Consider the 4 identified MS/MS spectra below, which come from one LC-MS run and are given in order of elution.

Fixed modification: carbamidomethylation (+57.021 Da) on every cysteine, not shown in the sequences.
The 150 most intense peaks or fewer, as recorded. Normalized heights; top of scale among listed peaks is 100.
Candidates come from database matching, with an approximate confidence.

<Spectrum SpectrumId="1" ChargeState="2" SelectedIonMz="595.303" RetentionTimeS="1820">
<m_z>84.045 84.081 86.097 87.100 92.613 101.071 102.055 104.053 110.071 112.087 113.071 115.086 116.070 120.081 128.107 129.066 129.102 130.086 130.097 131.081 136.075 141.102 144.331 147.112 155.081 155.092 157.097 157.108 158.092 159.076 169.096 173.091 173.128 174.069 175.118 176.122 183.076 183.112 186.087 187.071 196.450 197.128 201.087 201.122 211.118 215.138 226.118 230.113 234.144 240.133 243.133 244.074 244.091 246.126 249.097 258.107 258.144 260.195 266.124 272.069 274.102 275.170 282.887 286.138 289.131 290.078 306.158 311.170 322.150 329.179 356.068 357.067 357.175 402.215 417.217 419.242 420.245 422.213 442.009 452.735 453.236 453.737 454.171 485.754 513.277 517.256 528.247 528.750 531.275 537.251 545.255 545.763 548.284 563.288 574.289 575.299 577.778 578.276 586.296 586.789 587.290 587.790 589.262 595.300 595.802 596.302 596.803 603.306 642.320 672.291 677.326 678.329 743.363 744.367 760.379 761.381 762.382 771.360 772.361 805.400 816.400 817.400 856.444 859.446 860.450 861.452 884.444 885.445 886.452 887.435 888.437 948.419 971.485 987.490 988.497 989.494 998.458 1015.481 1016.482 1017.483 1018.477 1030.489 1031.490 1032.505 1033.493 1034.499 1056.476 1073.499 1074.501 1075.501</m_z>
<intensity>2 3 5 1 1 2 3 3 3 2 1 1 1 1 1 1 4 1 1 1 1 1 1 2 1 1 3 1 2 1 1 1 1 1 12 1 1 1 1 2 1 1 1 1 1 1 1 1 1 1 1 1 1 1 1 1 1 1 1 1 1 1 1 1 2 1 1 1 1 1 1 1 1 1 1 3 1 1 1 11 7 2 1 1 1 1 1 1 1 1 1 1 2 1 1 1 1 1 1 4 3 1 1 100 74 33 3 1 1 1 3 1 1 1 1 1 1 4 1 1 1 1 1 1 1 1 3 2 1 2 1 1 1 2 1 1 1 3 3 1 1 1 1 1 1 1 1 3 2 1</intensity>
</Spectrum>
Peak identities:
175.118  y1 +R
306.158  y2 +M
419.242  y3 +L
548.284  y4 +E
677.326  y5 +E
417.217  y6++ +R
452.735  y7++ +A
517.256  y8++ +E
545.763  y9++ +G
157.097  b2 +VG
286.138  b3 +E
357.175  b4 +A
513.277  b5 +R
642.320  b6 +E
771.360  b7 +E
884.444  b8 +L
1015.481  b9 +M
157.108  y1-H2O
158.092  y1-NH3
289.131  y2-NH3
402.215  y3-NH3
816.400  y6-NH3
887.435  y7-NH3
1073.499  y9-NH3
537.251  y9-NH3++
998.458  b9-NH3
129.102  a2
258.144  a3
743.363  a7
856.444  a8
987.490  a9
586.296  prec-H2O++
586.789  prec-NH3++
595.300  prec++
159.076  internal GE-CO
173.091  internal EA-CO
183.076  internal EA-H2O
187.071  internal GE
201.087  internal EA
215.138  internal EL-CO
243.133  internal EL
258.107  internal GEA
84.045  E-H2O immonium
86.097  L/I immonium
102.055  E immonium
104.053  M immonium
112.087  R-NH3 immonium
87.100  L/I immonium 13C
176.122  y1 13C
420.245  y3 13C
453.236  y7++ 13C
453.737  y7++ 13C2
587.290  prec-NH3++ 13C
587.790  prec-NH3++ 13C2
595.802  prec++ 13C
596.302  prec++ 13C2
596.803  prec++ 13C3
678.329  y5 13C
744.367  a7 13C
772.361  b7 13C
817.400  y6-NH3 13C
885.445  b8 13C
886.452  b8 13C2
888.437  y7-NH3 13C
988.497  a9 13C
989.494  a9 13C2
1016.482  b9 13C
1017.483  b9 13C2
1074.501  y9-NH3 13C
1075.501  y9-NH3 13C2
Call: VGEAREELMR
Match confidence: near certain
From protein: ADP-ribosylation factor (arf2a, A0A671Y214) | Location: 99-108 | Measured neutral mass: 1188.591 Da
Apparently also in the isolation window: VTQVGQDLAEK (2+, m/z 594.32): y1 147.112, b2 201.122, b3 329.179, y5 575.299, y7 760.379, y8 859.446

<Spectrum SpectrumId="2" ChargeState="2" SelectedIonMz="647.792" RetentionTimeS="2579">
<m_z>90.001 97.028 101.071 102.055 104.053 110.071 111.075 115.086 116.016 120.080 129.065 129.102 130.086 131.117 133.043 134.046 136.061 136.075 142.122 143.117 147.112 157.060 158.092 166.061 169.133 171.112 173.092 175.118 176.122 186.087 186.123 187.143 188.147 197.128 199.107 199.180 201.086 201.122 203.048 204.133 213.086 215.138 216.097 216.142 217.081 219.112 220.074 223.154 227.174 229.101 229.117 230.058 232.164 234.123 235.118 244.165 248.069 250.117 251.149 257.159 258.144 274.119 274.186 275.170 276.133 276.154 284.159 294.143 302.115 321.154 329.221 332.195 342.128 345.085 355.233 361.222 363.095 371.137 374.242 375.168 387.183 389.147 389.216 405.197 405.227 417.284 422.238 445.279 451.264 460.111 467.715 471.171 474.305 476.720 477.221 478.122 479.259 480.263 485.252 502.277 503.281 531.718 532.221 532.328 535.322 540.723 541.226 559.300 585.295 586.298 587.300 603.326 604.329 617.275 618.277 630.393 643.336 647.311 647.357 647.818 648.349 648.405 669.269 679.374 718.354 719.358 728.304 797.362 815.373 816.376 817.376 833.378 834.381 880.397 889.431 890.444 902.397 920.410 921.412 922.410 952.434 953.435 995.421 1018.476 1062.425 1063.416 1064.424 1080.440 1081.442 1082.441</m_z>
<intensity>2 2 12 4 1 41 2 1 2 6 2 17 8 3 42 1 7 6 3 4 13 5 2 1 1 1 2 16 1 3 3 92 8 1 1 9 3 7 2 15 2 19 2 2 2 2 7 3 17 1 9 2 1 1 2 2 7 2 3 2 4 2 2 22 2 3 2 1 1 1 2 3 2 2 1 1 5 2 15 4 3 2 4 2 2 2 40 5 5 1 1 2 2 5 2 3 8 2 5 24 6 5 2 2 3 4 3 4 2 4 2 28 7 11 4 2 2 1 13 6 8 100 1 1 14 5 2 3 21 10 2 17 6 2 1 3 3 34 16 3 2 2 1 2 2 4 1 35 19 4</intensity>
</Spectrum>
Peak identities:
175.118  y1 +R
274.186  y2 +V
405.227  y3 +M
502.277  y4 +P
603.326  y5 +T
718.354  y6 +D
833.378  y7 +D
920.410  y8 +S
1080.440  y9 +C
540.723  y9++
215.138  b2 +TL
375.168  b3 +C
158.092  y1-NH3
257.159  y2-NH3
485.252  y4-NH3
586.298  y5-NH3
815.373  y7-H2O
902.397  y8-H2O
1062.425  y9-H2O
1063.416  y9-NH3
531.718  y9-H2O++
197.128  b2-H2O
187.143  a2
171.112  internal TP-CO
199.107  internal TP
217.081  internal DT
220.074  internal CS-CO
229.101  internal PM
230.058  internal CS-H2O
248.069  internal CS
274.119  internal LC
345.085  internal CSD-H2O
363.095  internal CSD
478.122  internal CSDD
104.053  M immonium
133.043  C(cam) immonium
134.046  C(cam) immonium 13C
176.122  y1 13C
188.147  a2 13C
216.142  b2 13C
503.281  y4 13C
532.221  y9-H2O++ 13C
541.226  y9++ 13C
587.300  y5-NH3 13C
604.329  y5 13C
719.358  y6 13C
816.376  y7-H2O 13C
817.376  y7-H2O 13C2
834.381  y7 13C
921.412  y8 13C
922.410  y8 13C2
1064.424  y9-NH3 13C
1081.442  y9 13C
1082.441  y9 13C2
Call: TLCSDDTPMVR
Match confidence: near certain
From protein: Protein phosphatase 2, regulatory subunit A, beta b (PPP2R1B, A0A671WF64) | Location: 219-229 | Measured neutral mass: 1293.569 Da
Apparently also in the isolation window: DLLHPTPDEEK (2+, m/z 647.32): y1 147.112, b2 229.117, y2 276.154, y3 405.197, b4 479.259, y5 617.275, b8 889.431, y8 952.434, b9 1018.476

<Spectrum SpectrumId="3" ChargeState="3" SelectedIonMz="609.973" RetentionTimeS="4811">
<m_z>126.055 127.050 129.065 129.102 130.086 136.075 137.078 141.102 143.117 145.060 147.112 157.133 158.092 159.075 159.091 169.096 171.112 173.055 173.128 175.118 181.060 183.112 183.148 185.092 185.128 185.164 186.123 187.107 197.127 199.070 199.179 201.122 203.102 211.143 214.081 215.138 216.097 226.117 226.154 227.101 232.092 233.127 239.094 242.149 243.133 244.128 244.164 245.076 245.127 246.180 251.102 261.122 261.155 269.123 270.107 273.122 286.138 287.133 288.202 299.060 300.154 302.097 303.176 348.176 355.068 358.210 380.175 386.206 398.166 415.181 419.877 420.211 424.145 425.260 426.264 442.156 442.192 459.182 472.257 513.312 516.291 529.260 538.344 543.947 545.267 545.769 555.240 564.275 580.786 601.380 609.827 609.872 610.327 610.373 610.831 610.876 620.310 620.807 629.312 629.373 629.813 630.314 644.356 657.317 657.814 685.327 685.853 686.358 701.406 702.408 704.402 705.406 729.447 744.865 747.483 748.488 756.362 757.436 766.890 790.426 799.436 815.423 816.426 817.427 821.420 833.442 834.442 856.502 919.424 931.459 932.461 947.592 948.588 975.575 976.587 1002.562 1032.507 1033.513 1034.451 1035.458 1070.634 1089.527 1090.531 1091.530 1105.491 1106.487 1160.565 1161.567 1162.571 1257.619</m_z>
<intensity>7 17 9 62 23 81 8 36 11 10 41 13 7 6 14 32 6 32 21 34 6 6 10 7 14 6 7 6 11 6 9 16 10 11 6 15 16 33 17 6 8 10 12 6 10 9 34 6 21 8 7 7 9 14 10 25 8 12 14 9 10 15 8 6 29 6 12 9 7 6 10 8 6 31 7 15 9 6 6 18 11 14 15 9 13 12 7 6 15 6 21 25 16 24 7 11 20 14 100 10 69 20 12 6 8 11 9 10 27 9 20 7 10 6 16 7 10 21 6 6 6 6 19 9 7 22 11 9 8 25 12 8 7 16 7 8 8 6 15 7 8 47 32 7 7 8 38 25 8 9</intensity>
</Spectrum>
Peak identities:
175.118  y1 +R
288.202  y2 +I
425.260  y3 +H
538.344  y4 +I
701.406  y5 +Y
816.426  y6 +D
931.459  y7 +D
1032.507  y8 +T
1089.527  y9 +G
545.267  y9++
1160.565  y10 +A
580.786  y10++
1257.619  y11 +P
629.312  y11++
685.853  y12++ +L
173.055  b2 +GD
302.097  b3 +E
158.092  y1-NH3
620.310  y11-H2O++
555.240  b11-H2O++
145.060  a2
226.117  internal PAG
442.192  internal PAGTD
136.075  Y immonium
137.078  Y immonium 13C
426.264  y3 13C
545.769  y9++ 13C
620.807  y11-H2O++ 13C
629.813  y11++ 13C
630.314  y11++ 13C2
686.358  y12++ 13C
702.408  y5 13C
817.427  y6 13C
932.461  y7 13C
1033.513  y8 13C
1090.531  y9 13C
1091.530  y9 13C2
1161.567  y10 13C
1162.571  y10 13C2
Call: GDERLPAGTDDYIHIR
Match confidence: near certain
From protein: Eukaryotic translation initiation factor 1 (EIF1, A0A671XJM8) | Location: 19-34 | Measured neutral mass: 1826.897 Da

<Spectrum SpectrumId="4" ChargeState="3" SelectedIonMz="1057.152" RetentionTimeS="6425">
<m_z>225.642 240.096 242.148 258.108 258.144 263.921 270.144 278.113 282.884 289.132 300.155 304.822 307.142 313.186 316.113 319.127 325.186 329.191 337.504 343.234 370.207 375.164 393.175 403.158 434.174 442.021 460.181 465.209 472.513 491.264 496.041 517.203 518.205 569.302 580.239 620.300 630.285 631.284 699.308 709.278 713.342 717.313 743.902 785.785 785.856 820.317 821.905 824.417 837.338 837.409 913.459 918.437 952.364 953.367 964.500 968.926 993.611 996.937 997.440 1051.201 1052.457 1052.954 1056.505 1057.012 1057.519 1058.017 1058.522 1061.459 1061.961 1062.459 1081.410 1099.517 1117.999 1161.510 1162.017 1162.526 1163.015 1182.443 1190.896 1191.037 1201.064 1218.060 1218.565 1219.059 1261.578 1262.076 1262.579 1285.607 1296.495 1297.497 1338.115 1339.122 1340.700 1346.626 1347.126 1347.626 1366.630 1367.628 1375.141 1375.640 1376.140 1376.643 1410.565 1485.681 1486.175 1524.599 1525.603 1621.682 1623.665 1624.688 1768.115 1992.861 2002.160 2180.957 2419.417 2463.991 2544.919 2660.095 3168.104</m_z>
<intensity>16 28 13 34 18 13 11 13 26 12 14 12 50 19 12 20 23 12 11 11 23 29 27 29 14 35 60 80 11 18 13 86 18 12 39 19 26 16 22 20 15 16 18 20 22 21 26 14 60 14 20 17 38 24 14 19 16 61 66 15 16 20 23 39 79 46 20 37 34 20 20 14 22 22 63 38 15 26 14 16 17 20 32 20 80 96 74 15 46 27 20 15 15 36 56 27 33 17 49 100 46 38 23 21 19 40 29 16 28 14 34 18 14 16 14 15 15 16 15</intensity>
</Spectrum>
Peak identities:
307.142  y2 +CK
465.209  y4 +GT
580.239  y5 +D
709.278  y6 +E
837.338  y7 +Q
952.364  y8 +D
1081.410  y9 +E
1182.443  y10 +T
1296.495  y11 +N
1524.599  y13 +DI
1623.665  y14 +V
1992.861  y18
996.937  y18++
1061.459  y19++ +E
1117.999  y20++ +I
1161.510  y21++ +S
1218.060  y22++ +L
1261.578  y23++ +S
1346.626  y25++ +GL
1375.141  y26++ +G
258.108  b3 +EAG
289.132  y2-H2O
820.317  y7-NH3
1052.457  y19-H2O++
1338.115  y25-NH3++
1366.630  y26-NH3++
240.096  b3-H2O
403.158  b4-H2O
460.181  b5-H2O
517.203  b6-H2O
630.285  b7-H2O
717.313  b8-H2O
258.144  internal GLS
278.113  internal GYG
300.155  internal IEG
313.186  internal PSK
370.207  internal GPSK
518.205  b6-H2O 13C
631.284  b7-H2O 13C
953.367  y8 13C
997.440  y18++ 13C
1052.954  y19-H2O++ 13C
1061.961  y19++ 13C
1062.459  y19++ 13C2
1218.565  y22++ 13C
1219.059  y22++ 13C2
1262.076  y23++ 13C
1262.579  y23++ 13C2
1297.497  y11 13C
1347.126  y25++ 13C
1347.626  y25++ 13C2
1375.640  y26++ 13C
1376.140  y26++ 13C2
1376.643  y26++ 13C3
1525.603  y13 13C
Call: EAGYGGLSLSIEGPSKVDINTEDQEDGTCK
Match confidence: near certain
From protein: Filamin A (flna, A0A671TIY6) | Location: 1994-2023 | Measured neutral mass: 3168.434 Da

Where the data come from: Sampled organism(s): Sparus aurata. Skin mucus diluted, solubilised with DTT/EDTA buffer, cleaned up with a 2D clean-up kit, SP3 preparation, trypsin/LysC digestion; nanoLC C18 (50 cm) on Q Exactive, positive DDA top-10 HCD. The sample: material: skin mucus; treatment: hypoxia. Proteins were cut into peptides with trypsin. Spectrometer: Q Exactive.